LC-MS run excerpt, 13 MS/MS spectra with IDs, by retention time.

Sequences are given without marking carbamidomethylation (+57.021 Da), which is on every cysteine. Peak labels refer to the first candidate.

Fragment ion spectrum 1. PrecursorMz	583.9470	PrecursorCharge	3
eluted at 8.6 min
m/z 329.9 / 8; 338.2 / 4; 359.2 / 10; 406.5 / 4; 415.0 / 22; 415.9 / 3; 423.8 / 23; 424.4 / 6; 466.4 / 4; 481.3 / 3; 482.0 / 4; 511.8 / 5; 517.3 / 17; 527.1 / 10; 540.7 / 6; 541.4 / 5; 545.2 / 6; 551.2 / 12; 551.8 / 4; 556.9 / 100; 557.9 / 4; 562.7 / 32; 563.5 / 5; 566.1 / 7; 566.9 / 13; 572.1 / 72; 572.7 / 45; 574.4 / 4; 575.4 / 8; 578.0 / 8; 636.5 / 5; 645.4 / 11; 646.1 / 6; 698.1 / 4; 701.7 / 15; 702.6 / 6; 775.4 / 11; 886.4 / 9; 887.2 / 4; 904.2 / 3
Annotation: 338.2: y2 +YR; 466.4: y3 +K; 359.2: y5++ +NH; 423.8: y6++ +E; 481.3: y7++ +D; 545.2: y8++ +K; 645.4: y10++ +EA; 701.7: y11++ +L; 775.4: y12++ +M[Oxidation]; 574.4: b10++; 886.4: b8-H2O; 517.3: b9++ or y12+++; 572.1: b5-H2O or y9-H2O++
Rank 1: EAM[Oxidation]LEAKDENHKYR
Match probability: 0.99
Bond coverage: 10 of 13 | Protein match: Ribonuclease Y (rny, A0A2T5ILG4) | Taxon: Trichococcus patagoniensis | Observed mass: 1748.819 Da

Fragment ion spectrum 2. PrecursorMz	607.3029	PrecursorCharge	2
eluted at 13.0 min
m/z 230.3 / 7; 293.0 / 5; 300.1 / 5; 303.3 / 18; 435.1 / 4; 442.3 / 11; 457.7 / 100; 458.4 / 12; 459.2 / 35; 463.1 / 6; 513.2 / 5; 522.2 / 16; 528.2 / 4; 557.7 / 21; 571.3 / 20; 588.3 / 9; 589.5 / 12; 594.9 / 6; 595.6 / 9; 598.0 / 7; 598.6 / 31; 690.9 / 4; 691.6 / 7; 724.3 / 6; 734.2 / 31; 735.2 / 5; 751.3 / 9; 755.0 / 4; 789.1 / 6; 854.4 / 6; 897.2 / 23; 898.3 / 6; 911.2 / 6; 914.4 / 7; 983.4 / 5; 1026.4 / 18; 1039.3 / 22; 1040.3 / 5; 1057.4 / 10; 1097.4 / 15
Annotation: 303.3: y3 +AGR; 459.2: y4 +R; 588.3: y5 +E; 751.3: y6 +Y; 914.4: y7 +Y; 457.7: y7++; 522.2: y8++ +E; 557.7: y9++ +A; 300.1: b3 +VAE; 463.1: b4 +Y; 442.3: y4-NH3; 571.3: y5-NH3; 734.2: y6-NH3; 1026.4: y8-NH3; 513.2: y8-H2O++; 1097.4: y9-NH3; 435.1: a4; 598.6: precursor-H2O++; 735.2: y6-NH3 isotope
Rank 1: VAEYYERAGR
Match probability: 0.99
Bond coverage: 7 of 9 | Protein match: V-type ATP synthase alpha chain (atpA, A0A2T5IRF4) | Taxon: Trichococcus patagoniensis | Observed mass: 1212.591 Da

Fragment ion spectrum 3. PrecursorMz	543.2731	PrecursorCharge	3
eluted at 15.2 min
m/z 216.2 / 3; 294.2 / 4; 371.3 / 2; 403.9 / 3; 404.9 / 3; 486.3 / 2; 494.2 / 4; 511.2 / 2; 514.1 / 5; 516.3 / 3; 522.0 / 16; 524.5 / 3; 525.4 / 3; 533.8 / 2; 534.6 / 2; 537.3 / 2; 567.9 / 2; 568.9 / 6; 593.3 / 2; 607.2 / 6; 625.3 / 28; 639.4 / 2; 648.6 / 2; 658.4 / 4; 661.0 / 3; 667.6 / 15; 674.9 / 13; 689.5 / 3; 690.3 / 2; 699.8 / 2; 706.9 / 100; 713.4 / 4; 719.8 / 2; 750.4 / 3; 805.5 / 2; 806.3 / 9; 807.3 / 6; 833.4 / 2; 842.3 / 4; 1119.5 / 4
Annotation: 294.2: y2 +M[Oxidation]K; 494.2: y4 +AE; 607.2: y5 +L; 568.9: y9++; 625.3: y10++ +I; 706.9: y11++ +Y; 216.2: b2 +SK; 511.2: b8++; 567.9: b9++ +L; 667.6: b11++ +AE; 833.4: y7-H2O
Rank 1: SKYIREEDLAEM[Oxidation]K
Match probability: 0.99
Bond coverage: 6 of 12 | Protein match: V-type ATP synthase alpha chain (atpA, A0A2T5IRF4) | Taxon: Trichococcus patagoniensis | Observed mass: 1626.797 Da

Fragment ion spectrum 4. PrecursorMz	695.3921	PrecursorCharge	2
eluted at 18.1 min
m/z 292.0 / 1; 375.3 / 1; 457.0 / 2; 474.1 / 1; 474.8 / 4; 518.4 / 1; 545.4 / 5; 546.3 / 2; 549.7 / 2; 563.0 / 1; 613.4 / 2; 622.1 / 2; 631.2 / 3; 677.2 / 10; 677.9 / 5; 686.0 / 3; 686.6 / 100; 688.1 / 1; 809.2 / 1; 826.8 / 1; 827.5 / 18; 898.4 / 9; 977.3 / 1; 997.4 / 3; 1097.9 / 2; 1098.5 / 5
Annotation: 631.2: y5; 827.5: y7 +PV; 898.4: y8 +A; 997.4: y9 +V; 1098.5: y10 +T; 686.6: precursor-H2O++
Rank 1: QYTVAPVIKNEK
Match probability: 0.99
Bond coverage: 5 of 11 | Protein match: 23S rRNA m(5)U-1939 methyltransferase (C8U37_10689, A0A2T5IMB5) | Taxon: Trichococcus patagoniensis | Observed mass: 1388.770 Da

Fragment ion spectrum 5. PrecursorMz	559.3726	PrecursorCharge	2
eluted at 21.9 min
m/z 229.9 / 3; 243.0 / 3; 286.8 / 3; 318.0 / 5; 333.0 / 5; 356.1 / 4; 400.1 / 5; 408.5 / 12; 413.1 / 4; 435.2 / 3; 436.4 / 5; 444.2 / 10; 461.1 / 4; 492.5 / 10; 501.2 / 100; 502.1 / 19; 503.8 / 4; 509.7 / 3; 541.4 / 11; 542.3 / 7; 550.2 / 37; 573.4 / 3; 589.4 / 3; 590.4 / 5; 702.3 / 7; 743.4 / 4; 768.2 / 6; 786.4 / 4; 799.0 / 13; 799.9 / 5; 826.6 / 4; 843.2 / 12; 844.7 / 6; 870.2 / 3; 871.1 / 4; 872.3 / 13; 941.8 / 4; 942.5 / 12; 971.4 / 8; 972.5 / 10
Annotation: 501.2: y4; 743.4: y6 +EL; 436.4: y7++ +K; 509.7: y8++ +F; 843.2: b7; 971.4: b8 +K; 702.3: a6; 550.2: precursor-H2O++; 502.1: y4 isotope
Rank 1: VFKELLIKK
Match probability: 0.98
Bond coverage: 6 of 8 | Protein match: Glucose-6-phosphate isomerase (pgi, A0A2T5IJ61) | Taxon: Trichococcus patagoniensis | Observed mass: 1116.731 Da

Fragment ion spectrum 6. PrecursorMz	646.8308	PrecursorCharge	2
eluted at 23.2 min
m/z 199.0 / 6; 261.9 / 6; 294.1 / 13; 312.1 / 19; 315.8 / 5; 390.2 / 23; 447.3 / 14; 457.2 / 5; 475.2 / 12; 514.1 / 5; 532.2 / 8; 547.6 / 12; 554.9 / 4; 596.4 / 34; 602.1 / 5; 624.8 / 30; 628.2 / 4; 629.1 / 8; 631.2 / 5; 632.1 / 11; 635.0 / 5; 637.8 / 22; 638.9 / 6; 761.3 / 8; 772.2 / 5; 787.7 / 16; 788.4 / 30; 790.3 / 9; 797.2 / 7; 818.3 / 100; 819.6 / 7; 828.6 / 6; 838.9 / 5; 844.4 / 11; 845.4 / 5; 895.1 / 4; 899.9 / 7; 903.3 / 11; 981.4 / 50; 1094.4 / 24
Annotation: 390.2: y3 +SQR; 632.1: y5 +EL; 761.3: y6 +E; 818.3: y7 +G; 981.4: y8 +Y; 1094.4: y9 +L; 547.6: y9++; 596.4: y10++ +P; 199.0: b2 +TP; 312.1: b3 +L; 475.2: b4 +Y; 532.2: b5 +G; 790.3: b7 +EE; 903.3: b8 +L; 294.1: b3-H2O; 457.2: b4-H2O; 514.1: b5-H2O; 772.2: b7-H2O; 447.3: a4; 637.8: precursor-H2O++
Rank 1: TPLYGEELSQR
Match probability: 0.99
Bond coverage: 8 of 10 | Protein match: Alpha-1,4 glucan phosphorylase (C8U37_105122, A0A2T5IN29) | Taxon: Trichococcus patagoniensis | Observed mass: 1291.647 Da

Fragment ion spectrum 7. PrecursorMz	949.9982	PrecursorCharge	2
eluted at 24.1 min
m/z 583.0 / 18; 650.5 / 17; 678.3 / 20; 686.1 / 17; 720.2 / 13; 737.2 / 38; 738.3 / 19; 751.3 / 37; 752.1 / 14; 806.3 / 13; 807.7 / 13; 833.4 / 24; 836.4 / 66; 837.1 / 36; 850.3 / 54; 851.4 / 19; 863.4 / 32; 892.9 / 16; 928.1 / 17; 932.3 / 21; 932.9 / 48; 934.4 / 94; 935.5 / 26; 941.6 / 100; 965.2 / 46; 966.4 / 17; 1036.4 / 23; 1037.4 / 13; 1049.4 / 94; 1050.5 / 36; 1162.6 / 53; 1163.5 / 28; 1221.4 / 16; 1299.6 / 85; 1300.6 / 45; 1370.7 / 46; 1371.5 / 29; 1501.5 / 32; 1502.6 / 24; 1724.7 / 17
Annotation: 678.3: y6; 806.3: y7 +K; 863.4: y8 +G; 934.4: y9 +A; 1049.4: y10 +D; 1162.6: y11 +I; 1299.6: y12 +H; 650.5: y12++; 1370.7: y13 +A; 686.1: y13++; 1501.5: y14 +M; 751.3: y14++; 807.7: y15++ +I; 836.4: y16++ +G; 892.9: y17++ +I; 737.2: b7; 850.3: b8 +I; 1036.4: b10 +DA; 1724.7: b17; 720.2: b7-NH3; 833.4: b8-NH3; 738.3: b7 isotope; 851.4: b8 isotope; 935.5: y9 isotope; 1037.4: b10 isotope; 1050.5: y10 isotope; 1163.5: y11 isotope; 1300.6: y12 isotope; 1371.5: y13 isotope; 1502.6: y14 isotope
Rank 1: NIGIMAHIDAGKTTATER
Match probability: 0.99
Bond coverage: 13 of 17 | Protein match: Elongation factor G (fusA, A0A2T5IP98) | Taxon: Trichococcus patagoniensis | Observed mass: 1897.982 Da

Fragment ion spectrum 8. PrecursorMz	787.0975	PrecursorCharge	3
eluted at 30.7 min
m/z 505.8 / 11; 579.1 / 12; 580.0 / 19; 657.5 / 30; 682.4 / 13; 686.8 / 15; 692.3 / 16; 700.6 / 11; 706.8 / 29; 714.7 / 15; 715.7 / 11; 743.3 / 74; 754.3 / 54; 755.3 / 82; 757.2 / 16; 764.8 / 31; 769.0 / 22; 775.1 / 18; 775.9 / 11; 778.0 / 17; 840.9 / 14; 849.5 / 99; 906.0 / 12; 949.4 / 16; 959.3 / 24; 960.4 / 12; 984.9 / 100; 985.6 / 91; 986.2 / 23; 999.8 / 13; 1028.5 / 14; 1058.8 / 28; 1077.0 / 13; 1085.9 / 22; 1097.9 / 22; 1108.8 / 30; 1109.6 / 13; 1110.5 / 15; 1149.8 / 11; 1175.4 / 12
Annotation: 743.3: y13++; 849.5: y15++ +LV; 906.0: y16++ +I; 949.4: y17++ +S; 1028.5: y19++ +GT; 764.8: b15++
Rank 1: STDGTSILVGKNNLQNDQLTLK
Match probability: 0.90
Bond coverage: 6 of 21 | Protein match: Rqc2 homolog RqcH (rqcH, A0A2T5IL44) | Taxon: Trichococcus patagoniensis | Observed mass: 2358.271 Da

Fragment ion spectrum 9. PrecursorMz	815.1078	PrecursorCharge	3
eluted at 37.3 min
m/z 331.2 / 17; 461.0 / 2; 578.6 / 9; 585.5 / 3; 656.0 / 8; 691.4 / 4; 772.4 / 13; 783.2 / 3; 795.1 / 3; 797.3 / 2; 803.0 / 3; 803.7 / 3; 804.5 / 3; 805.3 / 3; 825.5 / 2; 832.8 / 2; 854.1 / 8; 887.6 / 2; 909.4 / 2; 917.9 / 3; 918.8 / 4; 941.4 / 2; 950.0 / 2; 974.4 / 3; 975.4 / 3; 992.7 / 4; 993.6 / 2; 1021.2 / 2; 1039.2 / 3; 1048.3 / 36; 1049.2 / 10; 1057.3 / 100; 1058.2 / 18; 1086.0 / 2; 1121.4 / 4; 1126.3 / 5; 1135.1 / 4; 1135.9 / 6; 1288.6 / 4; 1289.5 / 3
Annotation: 331.2: y3 +GVR; 578.6: y10++; 691.4: y12++ +PE; 656.0: y17+++; 772.4: y20+++ +GYE; 1288.6: b11; 1057.3: b18++; 1135.1: b20++ +GV; 1126.3: b20-H2O++; 1289.5: b11 isotope
Rank 1: EGYELQVSRPEVIIREVDGVR
Match probability: 0.90
Bond coverage: 6 of 20 | Protein match: Large ribosomal subunit assembly factor BipA (bipA, A0A2T5IRC9) | Taxon: Trichococcus patagoniensis | Observed mass: 2442.302 Da

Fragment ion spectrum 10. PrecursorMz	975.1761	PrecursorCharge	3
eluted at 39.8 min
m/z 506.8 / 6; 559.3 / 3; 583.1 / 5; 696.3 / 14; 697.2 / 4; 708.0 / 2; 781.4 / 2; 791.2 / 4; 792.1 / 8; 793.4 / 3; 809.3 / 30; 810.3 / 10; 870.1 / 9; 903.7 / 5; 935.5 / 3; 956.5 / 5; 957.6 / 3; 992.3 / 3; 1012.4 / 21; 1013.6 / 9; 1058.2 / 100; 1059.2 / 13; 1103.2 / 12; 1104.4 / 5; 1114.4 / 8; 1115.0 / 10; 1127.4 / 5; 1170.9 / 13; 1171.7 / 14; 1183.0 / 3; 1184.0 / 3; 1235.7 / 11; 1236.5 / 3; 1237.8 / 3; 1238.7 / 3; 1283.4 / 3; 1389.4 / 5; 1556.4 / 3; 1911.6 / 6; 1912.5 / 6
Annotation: 559.3: y5; 1012.4: y9; 506.8: y9++; 1127.4: y10 +D; 1058.2: y18++; 1115.0: y19++ +I; 1170.9: y20++ +L; 1235.7: y21++ +E; 903.7: y23+++ +TH; 583.1: b5; 696.3: b6 +L; 809.3: b7 +I; 1911.6: b16; 956.5: b16++; 1183.0: b20++; 1389.4: b24++; 791.2: b7-H2O; 870.1: y22+++ or y15-H2O++; 697.2: b6 isotope; 810.3: b7 isotope; 1013.6: y9 isotope; 1912.5: b16 isotope
Rank 1: TNTHELIPMENFQIQDPKIDEAIVK
Match probability: 0.90
Bond coverage: 9 of 24 | Protein match: 23S rRNA m(5)U-1939 methyltransferase (C8U37_10689, A0A2T5IMB5) | Taxon: Trichococcus patagoniensis | Observed mass: 2922.506 Da

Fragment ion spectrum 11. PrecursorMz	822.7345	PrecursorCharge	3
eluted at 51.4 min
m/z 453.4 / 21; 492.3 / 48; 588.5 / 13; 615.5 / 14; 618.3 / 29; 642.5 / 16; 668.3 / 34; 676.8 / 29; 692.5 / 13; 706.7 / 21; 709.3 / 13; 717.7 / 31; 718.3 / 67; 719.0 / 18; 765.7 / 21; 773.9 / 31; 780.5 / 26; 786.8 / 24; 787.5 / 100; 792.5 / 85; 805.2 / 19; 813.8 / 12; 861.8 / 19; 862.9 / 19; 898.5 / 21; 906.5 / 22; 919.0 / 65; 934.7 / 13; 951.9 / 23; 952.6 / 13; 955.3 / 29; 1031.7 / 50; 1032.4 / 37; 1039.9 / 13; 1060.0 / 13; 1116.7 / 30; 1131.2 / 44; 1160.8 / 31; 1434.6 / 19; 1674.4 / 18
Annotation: 792.5: y6; 906.5: y7 +N; 668.3: y11++; 1434.6: y12 +V; 718.3: y12++; 951.9: y16++; 1116.7: y19++ +EEA; 1032.4: b9; 709.3: y12-NH3++ or y12-H2O++; 765.7: y13-NH3++ or y13-H2O++
Rank 1: AYEEALELLVNDSLNPDYQNR
Match probability: 0.90
Bond coverage: 6 of 20 | Protein match: ATP-binding cassette subfamily F protein uup (C8U37_1084, A0A2T5IKT8) | Taxon: Trichococcus patagoniensis | Observed mass: 2465.182 Da

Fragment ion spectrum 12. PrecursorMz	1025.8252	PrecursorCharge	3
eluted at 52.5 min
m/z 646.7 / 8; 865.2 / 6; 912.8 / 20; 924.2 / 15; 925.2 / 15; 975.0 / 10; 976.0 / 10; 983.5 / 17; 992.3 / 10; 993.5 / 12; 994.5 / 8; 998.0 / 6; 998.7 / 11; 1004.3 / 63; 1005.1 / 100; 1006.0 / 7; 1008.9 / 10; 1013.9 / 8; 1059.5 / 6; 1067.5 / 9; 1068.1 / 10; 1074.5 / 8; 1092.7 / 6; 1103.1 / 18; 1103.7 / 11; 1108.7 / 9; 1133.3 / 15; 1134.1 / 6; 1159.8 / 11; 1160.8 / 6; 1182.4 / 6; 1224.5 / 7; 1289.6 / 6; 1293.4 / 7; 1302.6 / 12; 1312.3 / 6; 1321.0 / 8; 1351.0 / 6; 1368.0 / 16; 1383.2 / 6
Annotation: 993.5: y8; 1092.7: y9 +V; 1008.9: y17++; 1133.3: y19++ +TF; 1321.0: y22++ +EM[Oxidation]V; 1059.5: b9; 1293.4: b11 +SM[Oxidation]; 992.3: b17++; 983.5: b17-H2O++; 994.5: y8 isotope
Rank 1: YGSKEM[Oxidation]VTFSM[Oxidation]DDFLAEVQSEIKNFK
Match probability: 0.90
Bond coverage: 6 of 25 | Protein match: Threonine--tRNA ligase (thrS, A0A2T5IQX5) | Taxon: Trichococcus patagoniensis | Observed mass: 3074.454 Da

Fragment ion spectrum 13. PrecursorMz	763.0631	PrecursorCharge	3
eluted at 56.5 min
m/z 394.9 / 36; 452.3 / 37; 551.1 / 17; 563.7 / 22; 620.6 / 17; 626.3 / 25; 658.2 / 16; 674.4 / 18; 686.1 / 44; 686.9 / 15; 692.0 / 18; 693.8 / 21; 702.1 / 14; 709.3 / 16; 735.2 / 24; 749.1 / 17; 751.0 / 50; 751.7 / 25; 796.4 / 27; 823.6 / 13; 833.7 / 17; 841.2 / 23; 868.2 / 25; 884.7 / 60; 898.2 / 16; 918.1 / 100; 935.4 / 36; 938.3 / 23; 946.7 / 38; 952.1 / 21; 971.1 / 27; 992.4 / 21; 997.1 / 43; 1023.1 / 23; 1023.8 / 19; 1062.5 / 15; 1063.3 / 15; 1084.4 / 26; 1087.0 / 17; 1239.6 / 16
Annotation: 394.9: y3 +TFK; 452.3: y4 +G; 551.1: y5 +V; 751.0: y7 +EA; 898.2: y8 +F; 709.3: y13++; 686.1: b8; 1084.4: b12; 833.7: b17++; 918.1: b19++ +AV; 946.7: b20++ +G; 997.1: b21++ +T; 935.4: y18-H2O++; 620.6: b14-H2O++
Rank 1: AGLSATGQALTLSSMFEAVGTFK
Match probability: 0.90
Bond coverage: 10 of 22 | Protein match: Dihydroxy-acid dehydratase (ilvD, A0A2T5IPE6) | Taxon: Trichococcus patagoniensis | Observed mass: 2286.167 Da

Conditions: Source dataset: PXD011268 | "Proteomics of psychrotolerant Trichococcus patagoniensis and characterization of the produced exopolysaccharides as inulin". Derived from Trichococcus patagoniensis. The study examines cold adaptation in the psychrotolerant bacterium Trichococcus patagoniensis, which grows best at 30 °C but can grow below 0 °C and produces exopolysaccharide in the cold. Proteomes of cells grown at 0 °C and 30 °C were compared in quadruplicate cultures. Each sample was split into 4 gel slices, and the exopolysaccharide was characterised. Recorded for this sample: strain: DSM 18806T; material: cells; treatment: growth at 0 °C; extract: French press lysate, in-gel tryptic digest; fraction: gel slice b. Protease: trypsin. Instrument: LTQ Orbitrap, CID. Fragments were measured at unit resolution, so match them within 0.5 m/z.